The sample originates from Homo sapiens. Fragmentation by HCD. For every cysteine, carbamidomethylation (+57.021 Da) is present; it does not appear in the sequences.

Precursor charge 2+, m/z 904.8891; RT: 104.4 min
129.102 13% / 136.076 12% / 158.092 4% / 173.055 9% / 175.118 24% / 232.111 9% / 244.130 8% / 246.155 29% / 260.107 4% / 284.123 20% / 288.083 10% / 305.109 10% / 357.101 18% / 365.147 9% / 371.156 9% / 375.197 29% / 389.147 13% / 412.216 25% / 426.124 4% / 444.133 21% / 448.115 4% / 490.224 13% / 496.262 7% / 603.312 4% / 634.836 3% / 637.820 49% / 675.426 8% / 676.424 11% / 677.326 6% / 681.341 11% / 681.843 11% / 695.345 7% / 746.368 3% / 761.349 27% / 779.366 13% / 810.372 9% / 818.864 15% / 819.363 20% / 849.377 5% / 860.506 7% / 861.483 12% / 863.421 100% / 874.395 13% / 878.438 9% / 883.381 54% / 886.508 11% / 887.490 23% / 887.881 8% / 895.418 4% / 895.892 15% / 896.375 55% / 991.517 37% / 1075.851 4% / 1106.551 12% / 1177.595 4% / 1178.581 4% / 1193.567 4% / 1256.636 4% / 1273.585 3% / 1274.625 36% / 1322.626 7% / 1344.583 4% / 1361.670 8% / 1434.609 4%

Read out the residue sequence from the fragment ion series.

In neutral form, the 2+ precursor at m/z 904.8891 has a mass of 1807.764 Da.

y series, reading in from the C-terminus, initial value water plus a proton (19.018):
y1 175.118: +156.100 = R
y2 246.155: +71.037 = A
y3 375.197: +129.042 = E
y4 490.224: +115.027 = D
y5 603.312: +113.088 = L/I
y7 863.421: +260.109 = tentatively L/I + M(+15.99), or P + Y, order unknown
y8 991.517: +128.096 = K
y9 1106.551: +115.034 = D
y10 1177.595: +71.044 = A
y12 1361.670: +184.075 = tentatively P + S, order unknown
How far from the last y ion to MH+? 447.10 = a gap (residues unknown)

b ions read from the N-terminal end; the starting point is a proton (1.007):
b? 173.055: +172.048 = tentatively D + G, order unknown
b? 288.083: +115.028 = D
b? 448.115: +160.032 = C(+57.02)

These steps get as far as [172.048]DC[184.075]ADK[260.109]LDEAR, leaving the gaps open. L = Leu or Ile.

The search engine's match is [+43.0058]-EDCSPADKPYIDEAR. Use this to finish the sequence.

Gap 172.048 -> [+43.0058]-E (172.048)
Gap 184.075 -> SP (184.085)
Gap 260.109 -> PY (260.116)
Peptide mass: 1807.768 Da (calculated).

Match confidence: 99%
Labelled peaks: 175.118 -> y1 | 246.155 -> y2 | 375.197 -> y3 | 490.224 -> y4 | 603.312 -> y5 | 863.421 -> y7 | 991.517 -> y8 | 496.262 -> y8++ | 1106.551 -> y9 | 1177.595 -> y10 | 1274.625 -> y11 | 637.820 -> y11++ | 1361.670 -> y12 | 681.341 -> y12++ | 761.349 -> y13++ | 818.864 -> y14++ | 173.055 -> b1 | 288.083 -> b2 | 448.115 -> b3 | 158.092 -> y1-NH3 | 1256.636 -> y11-H2O | 895.892 -> precursor-H2O++ | 896.375 -> precursor-NH3++ | 244.130 -> int DK | 284.123 -> int PAD | 371.156 -> int SPAD | 412.216 -> int PADK | 136.076 -> immonium Y | 681.843 -> y12++ iso1 | 819.363 -> y14++ iso1